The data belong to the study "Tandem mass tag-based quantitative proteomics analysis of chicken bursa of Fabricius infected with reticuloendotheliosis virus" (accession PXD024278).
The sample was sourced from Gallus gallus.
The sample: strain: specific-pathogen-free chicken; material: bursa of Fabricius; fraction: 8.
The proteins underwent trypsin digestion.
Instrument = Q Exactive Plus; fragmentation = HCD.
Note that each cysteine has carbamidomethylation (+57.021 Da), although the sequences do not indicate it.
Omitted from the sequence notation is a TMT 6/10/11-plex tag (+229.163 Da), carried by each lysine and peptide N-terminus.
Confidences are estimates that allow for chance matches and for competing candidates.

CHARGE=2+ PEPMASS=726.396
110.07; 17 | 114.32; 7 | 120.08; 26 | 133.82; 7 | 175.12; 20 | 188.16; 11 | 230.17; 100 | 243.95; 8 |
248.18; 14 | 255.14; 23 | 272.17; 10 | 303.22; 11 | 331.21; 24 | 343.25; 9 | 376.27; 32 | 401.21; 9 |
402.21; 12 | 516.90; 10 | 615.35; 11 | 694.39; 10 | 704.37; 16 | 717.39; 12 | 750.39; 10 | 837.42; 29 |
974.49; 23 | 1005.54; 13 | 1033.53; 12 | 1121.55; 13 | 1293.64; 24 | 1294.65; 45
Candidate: TFGGGTSPVFPR
Match probability: 99%
Modifications: only the fixed ones
Elemental formula: C64[13C]4H103N16[15N]O18
Bonds covered: 7 of 11
Interpreted peaks: 230.17 is cleaved tag | 837.42 is b7 | 120.08 is imm(F) | 331.21 is b1 | 255.14 is y2-NH3 | 974.49 is y10 | 175.12 is y1 | 1121.55 is y11 | 1005.54 is a9 | 402.21 is y3-NH3 | 1033.53 is b9 | 717.39 is parent-H2O++ | 615.35 is y5 | 303.22 is a1 | 272.17 is y2 | 750.39 is b6